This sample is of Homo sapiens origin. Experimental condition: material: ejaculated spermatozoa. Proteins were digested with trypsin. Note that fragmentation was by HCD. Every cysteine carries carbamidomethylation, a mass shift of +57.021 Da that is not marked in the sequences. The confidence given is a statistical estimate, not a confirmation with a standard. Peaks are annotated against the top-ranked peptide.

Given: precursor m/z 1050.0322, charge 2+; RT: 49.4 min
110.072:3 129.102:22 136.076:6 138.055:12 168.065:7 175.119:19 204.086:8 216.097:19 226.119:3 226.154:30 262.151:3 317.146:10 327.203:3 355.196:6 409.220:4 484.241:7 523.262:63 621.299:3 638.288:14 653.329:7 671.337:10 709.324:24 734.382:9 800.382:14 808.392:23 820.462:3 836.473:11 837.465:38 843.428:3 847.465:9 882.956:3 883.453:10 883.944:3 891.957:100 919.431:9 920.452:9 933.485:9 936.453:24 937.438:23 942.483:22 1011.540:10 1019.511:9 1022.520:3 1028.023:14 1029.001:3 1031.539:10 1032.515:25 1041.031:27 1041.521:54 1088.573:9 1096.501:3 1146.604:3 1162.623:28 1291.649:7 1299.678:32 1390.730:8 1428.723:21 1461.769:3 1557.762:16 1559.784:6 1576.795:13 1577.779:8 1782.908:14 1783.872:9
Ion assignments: 891.957 (y15++) | 523.262 (y4) | 1041.521 (prec-NH3++) | 1299.678 (y11) | 226.154 (internal-PK) | 1162.623 (y10) | 1041.031 (prec-H2O++) | 1032.515 (b9-H2O) | 936.453 (y8) | 709.324 (y6) | 808.392 (y7) | 937.438 (b8) | 942.483 (y16++) | 1428.723 (y12) | 216.097 (b2) | 175.119 (y1) | 1557.762 (y13) | 800.382 (b7) | 1782.908 (y15) | 638.288 (y5) | 1576.795 (b14) | 671.337 (b6) | 317.146 (b3) | 883.453 (y15-NH3++) | 933.485 (y16-H2O++) | 919.431 (b8-H2O) | 734.382 (internal-PKEEHL) | 1390.730 (b12) | 484.241 (internal-PKEE) | 653.329 (b6-H2O) | 355.196 (internal-PKE) | 409.220 (y3) | 327.203 (internal-TPK) | 262.151 (y2) | 621.299 (internal-PKEEH) | 110.072 (immonium H) | 882.956 (y15-H2O++) | 843.428 (y14++) | 1461.769 (b13)
Putative peptide: TNTPKEEHLLQVADNFSR
Chance of being right: 99%
Alternative assignments: none
Modifications: none | Calculated monoisotopic mass: 2098.0443 Da | Explained intensity: 76% | Cleavages seen: 15 of 17 | Protein's organism: Homo sapiens | Measured neutral mass: 2098.050 Da | Order not shown by the fragments: T1-N2